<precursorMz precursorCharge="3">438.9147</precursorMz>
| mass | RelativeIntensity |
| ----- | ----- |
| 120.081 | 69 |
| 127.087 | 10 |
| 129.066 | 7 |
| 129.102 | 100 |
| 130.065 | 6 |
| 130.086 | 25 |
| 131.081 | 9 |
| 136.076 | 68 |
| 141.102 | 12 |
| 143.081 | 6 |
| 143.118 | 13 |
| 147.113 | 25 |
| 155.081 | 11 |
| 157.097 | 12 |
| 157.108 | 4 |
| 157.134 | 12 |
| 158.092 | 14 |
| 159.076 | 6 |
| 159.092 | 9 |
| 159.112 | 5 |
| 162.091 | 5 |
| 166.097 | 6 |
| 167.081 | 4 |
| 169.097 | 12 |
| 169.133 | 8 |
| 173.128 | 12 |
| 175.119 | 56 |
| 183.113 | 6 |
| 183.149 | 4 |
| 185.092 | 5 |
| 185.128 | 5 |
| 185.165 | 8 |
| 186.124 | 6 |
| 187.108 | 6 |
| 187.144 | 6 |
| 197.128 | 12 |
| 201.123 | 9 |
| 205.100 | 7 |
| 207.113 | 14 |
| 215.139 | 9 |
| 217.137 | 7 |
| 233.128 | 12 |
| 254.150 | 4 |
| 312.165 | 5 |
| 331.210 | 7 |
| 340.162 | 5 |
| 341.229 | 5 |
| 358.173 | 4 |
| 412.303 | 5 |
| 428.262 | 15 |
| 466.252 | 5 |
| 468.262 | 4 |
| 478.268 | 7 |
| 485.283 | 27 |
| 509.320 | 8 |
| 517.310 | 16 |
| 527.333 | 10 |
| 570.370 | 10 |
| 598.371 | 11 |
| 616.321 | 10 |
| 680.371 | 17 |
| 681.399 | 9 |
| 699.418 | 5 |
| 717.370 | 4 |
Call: RIAVSATMGPGVR (0.99)
Modified residues: none
Formula: C55H99N19O16S
Theoretical neutral mass: 1313.7238 Da
Precursor mass error: -1.2 ppm
Intensity explained: 26%
Bonds covered: 8 of 12
Precursor neutral mass: 1313.722 Da
Stretches of unproven order: R1-A3, V4-S5, G11-V12
Fragment matches:
  127.087 b2-NH3 2+
  157.108 y1-H2O
  158.092 y1-NH3
  175.119 y1
  254.150 PGV internal
  331.210 y3
  341.229 b3
  428.262 y4
  468.262 y5-NH3
  485.283 y5
  509.320 b5-H2O
  527.333 b5
  570.370 a6
  598.371 b6
  616.321 y6
  681.399 b7-H2O
  699.418 b7
  717.370 y7

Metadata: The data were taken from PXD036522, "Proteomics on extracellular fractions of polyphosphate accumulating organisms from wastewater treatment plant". Enzyme used for proteolysis: trypsin. Which instrument and fragmentation? Q Exactive and HCD.